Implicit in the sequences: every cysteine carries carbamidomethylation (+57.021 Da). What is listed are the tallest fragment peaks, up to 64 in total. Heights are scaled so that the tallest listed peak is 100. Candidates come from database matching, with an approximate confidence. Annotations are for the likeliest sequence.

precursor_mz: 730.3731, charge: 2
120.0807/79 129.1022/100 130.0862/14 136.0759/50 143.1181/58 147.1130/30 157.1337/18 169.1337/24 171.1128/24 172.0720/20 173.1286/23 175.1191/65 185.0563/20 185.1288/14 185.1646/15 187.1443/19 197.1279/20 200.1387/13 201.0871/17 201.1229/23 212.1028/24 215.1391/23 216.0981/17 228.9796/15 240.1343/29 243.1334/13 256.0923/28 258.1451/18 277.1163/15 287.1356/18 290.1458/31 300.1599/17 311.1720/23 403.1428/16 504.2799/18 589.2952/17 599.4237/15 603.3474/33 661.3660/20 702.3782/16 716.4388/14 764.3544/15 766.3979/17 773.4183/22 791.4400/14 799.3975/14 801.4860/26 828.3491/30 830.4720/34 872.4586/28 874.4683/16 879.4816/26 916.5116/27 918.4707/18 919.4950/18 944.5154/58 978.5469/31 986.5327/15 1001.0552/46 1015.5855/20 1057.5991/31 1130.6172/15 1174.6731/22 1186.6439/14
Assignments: 175.1191 -> y1, 504.2799 -> y4, 603.3474 -> y5, 830.4720 -> y7, 944.5154 -> y8, 1057.5991 -> y9, 1186.6439 -> y10, 403.1428 -> b4, 185.0563 -> b2-H2O, 256.0923 -> b3-H2O
Possible peptides:
* DSAELNNIVESIR, near certain
Mods: none; Chemical formula: C60H102N18O24; Intensity explained: 19%; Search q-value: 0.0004; Order not fixed by the main ion series: D1-A3, N7-I8, E10-I12

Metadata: Sample details: organism: Metallosphaera javensis and Candidatus Micrarchaeota ARM-1; material: whole cells; treatment: co-culture with symbiont ARM-1. Protein digestion was performed with trypsin. Spectra were acquired by HCD fragmentation; the instrument was Orbitrap Exploris 480.